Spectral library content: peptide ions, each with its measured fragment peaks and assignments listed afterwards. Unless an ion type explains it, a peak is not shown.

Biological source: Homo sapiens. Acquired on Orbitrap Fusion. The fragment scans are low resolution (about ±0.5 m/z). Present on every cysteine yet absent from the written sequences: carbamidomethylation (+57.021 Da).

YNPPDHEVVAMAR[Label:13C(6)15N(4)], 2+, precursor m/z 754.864
167.1	57	y1-H2O
185.1	150	y1
238.2	35	y2-H2O
250.1	52	a2
256.2	39	y2
261.1	73	b2-NH3
278.1	240	b2
387.2	38	y3
458.3	68	y4
461.9	194	y8++
519.4	70	y9++
557.3	110	y5
558.2	35	y5 iso1
567.9	311	y10++
616.3	999	y11++
656.4	186	y6
657.4	80	y6 iso1
673.5	50	y12++
785.5	164	y7
786.5	74	y7 iso1
922.5	245	y8
923.5	138	y8 iso1
1037.5	128	y9
1038.5	81	y9 iso1
1134.6	338	y10
1135.5	275	y10 iso1
1231.6	188	y11
1232.6	171	y11 iso1
Match confidence: 0.99

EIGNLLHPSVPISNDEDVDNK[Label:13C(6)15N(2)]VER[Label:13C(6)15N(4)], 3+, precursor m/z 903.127
185.1	629	y1
215.1	744	a2
243.1	243	b2
314.1	288	y2
413.2	274	y3
527.2	291	b5
561.5	281	y9++
663.4	688	y5
664.4	241	y5 iso1
719.4	585	y12++
759.4	330	b7-H2O
777.5	642	b7
778.4	881	y6
779.3	295	y6 iso1
824.5	999	y14++
877.5	481	y7
897.3	274	parent-H2O+++
957.2	245	y17-H2O++ or b18-NH3++
965.8	313	y17++ or b18++
992.5	644	y8
993.5	291	y8 iso1
1042.5	588	b10-H2O
1043.5	415	b10-H2O iso1
1060.5	667	b10
1061.5	491	b10 iso1
1121.5	518	y9
1122.5	282	y9 iso1
1236.5	403	y10
1237.6	251	y10 iso1
1350.6	423	y11
1420.6	269	y12-NH3
1437.6	730	y12
1438.6	605	y12 iso1
1647.7	385	y14
1648.6	334	y14 iso1
Match confidence: 0.99

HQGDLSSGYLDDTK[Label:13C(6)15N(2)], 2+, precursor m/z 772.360
136.1	354	Y immonium
137.0	588	y1-H2O
155.1	999	y1
248.1	247	b2-H2O
249.1	571	b2-NH3
256.1	824	y2
266.1	766	b2
371.2	292	y3
438.2	408	b4
599.3	195	y5
819.4	195	y7
945.4	288	b9
993.4	212	y9
1278.5	441	y12
1279.6	442	y12 iso1
1389.6	192	b13
Match confidence: 0.99